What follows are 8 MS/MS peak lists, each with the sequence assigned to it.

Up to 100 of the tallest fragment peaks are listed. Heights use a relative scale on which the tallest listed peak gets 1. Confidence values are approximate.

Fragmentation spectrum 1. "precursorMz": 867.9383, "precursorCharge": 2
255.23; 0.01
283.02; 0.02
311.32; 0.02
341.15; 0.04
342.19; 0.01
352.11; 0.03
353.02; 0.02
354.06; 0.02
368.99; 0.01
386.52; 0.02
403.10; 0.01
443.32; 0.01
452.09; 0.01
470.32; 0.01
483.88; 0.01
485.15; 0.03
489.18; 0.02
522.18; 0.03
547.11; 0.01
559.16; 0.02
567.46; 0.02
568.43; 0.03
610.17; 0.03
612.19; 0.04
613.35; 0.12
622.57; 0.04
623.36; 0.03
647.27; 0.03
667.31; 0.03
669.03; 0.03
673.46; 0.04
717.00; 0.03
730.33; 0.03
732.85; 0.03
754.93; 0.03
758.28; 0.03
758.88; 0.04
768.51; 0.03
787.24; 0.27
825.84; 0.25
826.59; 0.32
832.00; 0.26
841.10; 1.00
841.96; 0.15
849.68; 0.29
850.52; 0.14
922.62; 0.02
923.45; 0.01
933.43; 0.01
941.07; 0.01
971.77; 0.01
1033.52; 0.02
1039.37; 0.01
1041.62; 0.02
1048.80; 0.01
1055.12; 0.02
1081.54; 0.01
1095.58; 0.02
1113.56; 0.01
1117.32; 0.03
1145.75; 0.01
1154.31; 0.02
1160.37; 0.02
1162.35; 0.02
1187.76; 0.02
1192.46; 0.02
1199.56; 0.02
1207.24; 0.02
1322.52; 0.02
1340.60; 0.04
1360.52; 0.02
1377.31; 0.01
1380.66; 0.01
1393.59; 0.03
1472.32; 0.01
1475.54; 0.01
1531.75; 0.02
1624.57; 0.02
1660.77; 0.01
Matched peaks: {"y(5)": 622.57, "y(13)": 1393.59, "b(8)": 826.59}
Top candidate: DLLPSQTASSLC[Carbamidomethyl]ISSR [fairly high]
Bonds covered: 3 of 15
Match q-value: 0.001
Observed mass: 1733.862 Da
Order taken from the database: D1-L3, P4-A8, S9-L11, C12-R16

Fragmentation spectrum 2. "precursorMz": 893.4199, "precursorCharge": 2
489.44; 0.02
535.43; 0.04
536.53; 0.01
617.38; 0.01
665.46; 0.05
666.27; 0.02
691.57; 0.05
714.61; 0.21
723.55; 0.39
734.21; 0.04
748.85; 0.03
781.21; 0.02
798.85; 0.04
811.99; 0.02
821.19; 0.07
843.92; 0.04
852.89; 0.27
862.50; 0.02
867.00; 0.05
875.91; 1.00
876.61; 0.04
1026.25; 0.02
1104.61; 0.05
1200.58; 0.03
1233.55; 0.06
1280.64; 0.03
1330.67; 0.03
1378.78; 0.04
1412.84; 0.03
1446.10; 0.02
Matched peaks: {"y(4)": 489.44, "y(7)": 862.50, "y(9)": 1104.61, "y(10)": 1233.55, "y(12) 2+": 723.55, "y(13) 2+": 781.21, "b(12)": 1412.84, "y(11)-H2O": 1330.67, "y(12)-H2O 2+": 714.61, "b(5)-H2O": 535.43, "b(6)-NH3": 665.46, "b(11)-NH3": 1280.64, "b(5)-H2O 13C": 536.53, "b(6)-NH3 13C": 666.27}
Top candidate: QPDPDENKPM[Oxidation]EDKVK [high]
Bonds covered: 7 of 14
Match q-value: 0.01
Observed mass: 1784.825 Da
Order taken from the database: Q1-P2, P4-D5, N7-K8, P9-E11, K13-K15

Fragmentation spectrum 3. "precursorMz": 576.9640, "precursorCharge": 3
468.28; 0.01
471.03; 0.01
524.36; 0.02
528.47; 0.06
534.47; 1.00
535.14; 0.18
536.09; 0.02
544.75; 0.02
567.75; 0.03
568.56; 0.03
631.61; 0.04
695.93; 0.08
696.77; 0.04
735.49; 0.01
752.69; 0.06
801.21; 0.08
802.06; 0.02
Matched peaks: {"y(9) 2+": 524.36, "y(11) 2+": 631.61, "y(12) 2+": 695.93, "y(13) 2+": 752.69, "y(14) 2+": 801.21, "y(14) 3+": 534.47, "b(5)": 468.28}
Top candidate: GAPIETLGYHSASNRR [fairly high]
Bonds covered: 5 of 15
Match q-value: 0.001
Observed mass: 1727.870 Da
Order taken from the database: G1-A2, T6-L7, G8-R16

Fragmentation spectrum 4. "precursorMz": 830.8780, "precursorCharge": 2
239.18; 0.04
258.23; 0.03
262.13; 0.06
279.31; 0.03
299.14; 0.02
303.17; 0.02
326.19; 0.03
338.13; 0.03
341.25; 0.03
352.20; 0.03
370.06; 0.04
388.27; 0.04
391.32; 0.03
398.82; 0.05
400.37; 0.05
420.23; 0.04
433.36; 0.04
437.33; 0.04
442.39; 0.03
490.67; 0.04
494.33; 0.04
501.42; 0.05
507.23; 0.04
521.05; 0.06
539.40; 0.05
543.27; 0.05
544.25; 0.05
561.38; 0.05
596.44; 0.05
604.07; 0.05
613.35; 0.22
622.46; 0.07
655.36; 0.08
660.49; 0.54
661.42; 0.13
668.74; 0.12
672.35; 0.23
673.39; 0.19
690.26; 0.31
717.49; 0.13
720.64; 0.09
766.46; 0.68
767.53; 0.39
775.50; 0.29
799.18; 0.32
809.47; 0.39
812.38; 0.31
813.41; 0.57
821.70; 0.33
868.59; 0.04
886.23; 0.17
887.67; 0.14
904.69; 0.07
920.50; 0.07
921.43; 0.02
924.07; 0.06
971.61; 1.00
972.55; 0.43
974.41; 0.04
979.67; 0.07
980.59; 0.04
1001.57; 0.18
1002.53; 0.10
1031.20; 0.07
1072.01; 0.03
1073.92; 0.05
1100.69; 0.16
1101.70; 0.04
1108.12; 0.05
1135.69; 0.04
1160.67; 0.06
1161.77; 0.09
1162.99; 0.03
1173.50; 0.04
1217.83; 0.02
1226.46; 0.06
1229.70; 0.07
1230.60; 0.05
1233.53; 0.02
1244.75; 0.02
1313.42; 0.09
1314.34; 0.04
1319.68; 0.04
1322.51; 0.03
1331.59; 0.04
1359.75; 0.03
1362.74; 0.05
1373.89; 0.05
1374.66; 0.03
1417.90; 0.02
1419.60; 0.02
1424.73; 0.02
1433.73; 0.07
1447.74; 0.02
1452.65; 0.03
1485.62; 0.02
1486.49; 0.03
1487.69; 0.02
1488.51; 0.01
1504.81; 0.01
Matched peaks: {"y(5)": 660.49, "y(6)": 775.50, "y(8)": 971.61, "y(9)": 1100.69, "y(10)": 1229.70, "b(3)": 303.17, "b(5)": 561.38, "b(6)": 690.26, "b(9)": 1001.57, "b(5)-H2O": 543.27, "b(5)-NH3": 544.25, "b(6)-H2O": 672.35, "parent-H2O 2+": 821.70, "y(5) 13C": 661.42, "y(8) 13C": 972.55, "b(9) 13C": 1002.53, "y(9) 13C": 1101.70, "y(10) 13C": 1230.60}
Top candidate: SSQEEEPVDPQLM[Oxidation]R [high]
Bonds covered: 6 of 13
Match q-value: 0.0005
Observed mass: 1659.741 Da
Order taken from the database: S1-Q3, P7-V8, P10-R14

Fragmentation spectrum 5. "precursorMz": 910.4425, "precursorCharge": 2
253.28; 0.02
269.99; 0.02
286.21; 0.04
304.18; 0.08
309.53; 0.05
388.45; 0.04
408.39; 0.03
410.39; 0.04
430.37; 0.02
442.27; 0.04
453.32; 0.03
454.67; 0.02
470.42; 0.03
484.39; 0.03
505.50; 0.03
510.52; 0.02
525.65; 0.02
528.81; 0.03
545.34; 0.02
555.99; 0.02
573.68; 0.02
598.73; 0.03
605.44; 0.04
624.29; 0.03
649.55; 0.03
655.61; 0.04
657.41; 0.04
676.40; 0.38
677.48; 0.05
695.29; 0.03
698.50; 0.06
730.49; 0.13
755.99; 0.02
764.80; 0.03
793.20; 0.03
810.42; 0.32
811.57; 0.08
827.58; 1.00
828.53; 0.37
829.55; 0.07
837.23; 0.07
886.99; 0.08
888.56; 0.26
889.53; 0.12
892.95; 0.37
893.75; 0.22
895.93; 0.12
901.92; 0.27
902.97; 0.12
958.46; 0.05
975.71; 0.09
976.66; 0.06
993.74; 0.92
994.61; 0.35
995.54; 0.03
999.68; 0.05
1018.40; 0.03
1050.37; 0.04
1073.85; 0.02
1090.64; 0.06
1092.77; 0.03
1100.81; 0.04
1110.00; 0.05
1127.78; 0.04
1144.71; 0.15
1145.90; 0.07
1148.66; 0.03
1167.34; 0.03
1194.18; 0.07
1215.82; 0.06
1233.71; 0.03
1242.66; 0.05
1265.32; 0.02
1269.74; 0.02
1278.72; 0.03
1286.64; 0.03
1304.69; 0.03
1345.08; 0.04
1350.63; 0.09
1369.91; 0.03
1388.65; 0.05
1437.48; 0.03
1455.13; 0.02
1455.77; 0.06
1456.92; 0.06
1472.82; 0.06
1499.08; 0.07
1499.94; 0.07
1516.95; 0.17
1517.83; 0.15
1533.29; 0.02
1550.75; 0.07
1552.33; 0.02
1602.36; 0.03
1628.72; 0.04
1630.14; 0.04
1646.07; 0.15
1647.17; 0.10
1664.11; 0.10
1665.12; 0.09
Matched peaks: {"y(2)": 304.18, "y(5)": 605.44, "y(6)": 676.40, "y(9)": 993.74, "y(13)": 1350.63, "y(15)": 1550.75, "y(16)": 1664.11, "b(4)": 470.42, "b(6)": 655.61, "b(8)": 827.58, "b(11)": 1144.71, "b(12)": 1215.82, "b(13)": 1286.64, "b(15)": 1516.95, "b(16)": 1646.07, "y(2)-H2O": 286.21, "y(8)-H2O": 888.56, "y(9)-H2O": 975.71, "y(10)-H2O": 1090.64, "y(11)-NH3": 1148.66, "b(2)-NH3": 253.28, "b(4)-NH3": 453.32, "b(5)-NH3": 510.52, "b(8)-NH3": 810.42, "b(11)-NH3": 1127.78, "b(13)-NH3": 1269.74, "b(14)-H2O": 1369.91, "parent-H2O 2+": 901.92, "y(6) 13C": 677.48, "b(8)-NH3 13C": 811.57, "b(8) 13C": 828.53, "y(8)-H2O 13C": 889.53, "y(9) 13C": 994.61, "b(11) 13C": 1145.90, "b(15) 13C": 1517.83, "b(16) 13C": 1647.17, "y(16) 13C": 1665.12}
Top candidate: RLSLGQGDSTEAATEER [high]
Bonds covered: 10 of 16
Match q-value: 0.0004
Observed mass: 1818.870 Da
Order taken from the database: S3-L4, G5-Q6, G7-D8, S9-E11, T14-E15

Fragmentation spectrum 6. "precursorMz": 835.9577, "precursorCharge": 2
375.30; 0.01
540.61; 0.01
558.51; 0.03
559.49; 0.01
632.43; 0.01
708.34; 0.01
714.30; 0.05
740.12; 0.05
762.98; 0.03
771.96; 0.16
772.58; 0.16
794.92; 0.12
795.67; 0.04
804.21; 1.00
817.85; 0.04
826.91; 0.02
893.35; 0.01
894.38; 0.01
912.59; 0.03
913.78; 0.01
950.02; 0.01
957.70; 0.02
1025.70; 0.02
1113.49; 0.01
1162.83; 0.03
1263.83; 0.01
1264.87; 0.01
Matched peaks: {"y(6)": 558.51, "y(7)": 714.30, "y(9)": 912.59, "y(11)": 1162.83, "b(8)": 957.70, "y(8)-H2O": 795.67, "parent-H2O 2+": 826.91, "y(6) 13C": 559.49, "y(9) 13C": 913.78}
Top candidate: M[Oxidation]M[Oxidation]LTHLVVRPGLGSK [fairly high]
Bonds covered: 4 of 14
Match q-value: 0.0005
Observed mass: 1669.901 Da
Order taken from the database: M1-T4, H5-L6, P10-K15

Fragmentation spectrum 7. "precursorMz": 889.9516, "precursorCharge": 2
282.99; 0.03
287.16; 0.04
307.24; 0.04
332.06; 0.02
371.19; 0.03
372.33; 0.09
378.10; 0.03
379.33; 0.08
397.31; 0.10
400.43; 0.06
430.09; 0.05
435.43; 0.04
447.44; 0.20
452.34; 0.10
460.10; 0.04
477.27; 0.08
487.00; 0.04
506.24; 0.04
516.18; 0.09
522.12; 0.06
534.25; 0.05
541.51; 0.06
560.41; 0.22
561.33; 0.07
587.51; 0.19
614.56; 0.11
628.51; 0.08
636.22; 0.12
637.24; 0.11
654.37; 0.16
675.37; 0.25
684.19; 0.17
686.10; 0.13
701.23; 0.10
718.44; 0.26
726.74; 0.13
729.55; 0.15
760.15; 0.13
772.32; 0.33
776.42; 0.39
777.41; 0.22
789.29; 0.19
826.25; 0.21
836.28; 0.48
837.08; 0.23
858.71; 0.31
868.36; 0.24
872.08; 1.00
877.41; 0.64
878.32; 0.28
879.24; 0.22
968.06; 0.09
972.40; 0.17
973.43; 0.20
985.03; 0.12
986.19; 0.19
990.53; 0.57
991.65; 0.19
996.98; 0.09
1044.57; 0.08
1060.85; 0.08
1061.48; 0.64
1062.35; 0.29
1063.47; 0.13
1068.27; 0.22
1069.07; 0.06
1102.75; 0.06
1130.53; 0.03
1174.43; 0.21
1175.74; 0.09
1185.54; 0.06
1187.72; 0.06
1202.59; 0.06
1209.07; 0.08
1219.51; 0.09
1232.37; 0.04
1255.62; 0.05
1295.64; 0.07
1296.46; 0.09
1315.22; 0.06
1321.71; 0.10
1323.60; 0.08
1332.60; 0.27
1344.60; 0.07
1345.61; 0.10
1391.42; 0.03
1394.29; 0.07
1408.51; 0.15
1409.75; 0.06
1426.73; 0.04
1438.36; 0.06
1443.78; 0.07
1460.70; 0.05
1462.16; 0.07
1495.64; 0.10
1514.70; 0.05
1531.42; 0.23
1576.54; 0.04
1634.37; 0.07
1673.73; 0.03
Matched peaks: {"y(4)": 447.44, "y(5)": 560.41, "y(6)": 675.37, "y(7)": 776.42, "y(8)": 877.41, "y(9)": 990.53, "y(10)": 1061.48, "y(11)": 1174.43, "y(12)": 1321.71, "y(13)": 1408.51, "y(15) 2+": 826.25, "b(4)": 371.19, "b(7)": 718.44, "b(8)": 789.29, "b(12)": 1219.51, "b(13)": 1332.60, "b(14)": 1460.70, "y(9)-NH3": 973.43, "y(10)-NH3": 1044.57, "b(7)-NH3": 701.23, "b(8)-NH3": 772.32, "b(12)-NH3": 1202.59, "b(14)-NH3": 1443.78, "b(15)-NH3": 1514.70, "y(5) 13C": 561.33, "y(7) 13C": 777.41, "y(8) 13C": 878.32, "y(9) 13C": 991.65, "y(10) 13C": 1062.35}
Top candidate: AGNQSM[Oxidation]IALTTDLQATK [high]
Bonds covered: 12 of 16
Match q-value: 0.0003
Observed mass: 1777.889 Da
Order taken from the database: A1-G2, N3-Q4, A15-K17

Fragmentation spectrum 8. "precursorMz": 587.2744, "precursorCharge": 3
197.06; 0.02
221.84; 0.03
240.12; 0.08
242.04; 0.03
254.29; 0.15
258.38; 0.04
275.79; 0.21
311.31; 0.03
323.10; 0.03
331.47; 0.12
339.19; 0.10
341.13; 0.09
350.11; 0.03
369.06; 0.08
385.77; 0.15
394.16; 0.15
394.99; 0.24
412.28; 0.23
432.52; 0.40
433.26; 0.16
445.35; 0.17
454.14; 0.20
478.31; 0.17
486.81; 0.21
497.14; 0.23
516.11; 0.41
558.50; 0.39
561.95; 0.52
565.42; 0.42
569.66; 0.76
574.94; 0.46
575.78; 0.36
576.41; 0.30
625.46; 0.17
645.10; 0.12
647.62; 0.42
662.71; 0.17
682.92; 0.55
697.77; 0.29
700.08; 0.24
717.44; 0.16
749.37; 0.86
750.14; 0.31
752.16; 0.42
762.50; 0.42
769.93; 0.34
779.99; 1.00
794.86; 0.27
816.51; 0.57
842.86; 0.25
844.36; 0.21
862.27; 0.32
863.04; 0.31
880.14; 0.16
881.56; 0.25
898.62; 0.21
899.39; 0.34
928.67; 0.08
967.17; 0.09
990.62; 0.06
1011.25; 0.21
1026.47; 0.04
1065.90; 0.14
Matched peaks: {"y(2)": 275.79, "y(6)": 749.37, "y(7)": 862.27, "y(8)": 990.62, "y(9) 3+": 369.06, "y(11) 2+": 647.62, "y(12) 2+": 682.92, "y(14) 2+": 779.99, "y(15) 3+": 558.50, "b(8) 2+": 385.77, "b(10)": 1011.25, "y(5)-NH3": 645.10, "y(7)-H2O": 844.36, "y(8)-H2O 2+": 486.81, "b(3)-NH3": 242.04, "b(10)-H2O 2+": 497.14}
Top candidate: SNGHASTDQLSEEKEK [high]
Bonds covered: 9 of 15
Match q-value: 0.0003
Observed mass: 1758.801 Da
Order taken from the database: G3-H4, S6-T7, S11-K14, E15-K16

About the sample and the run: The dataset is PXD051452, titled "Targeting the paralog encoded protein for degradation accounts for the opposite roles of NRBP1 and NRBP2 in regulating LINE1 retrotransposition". The sample comes from Homo sapiens. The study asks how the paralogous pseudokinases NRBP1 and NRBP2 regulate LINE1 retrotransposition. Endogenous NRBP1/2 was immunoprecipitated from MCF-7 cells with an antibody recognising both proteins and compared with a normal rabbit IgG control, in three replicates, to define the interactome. Peptides were generated by digestion with trypsin. Low-resolution MS/MS; allow 0.5 m/z on fragment masses.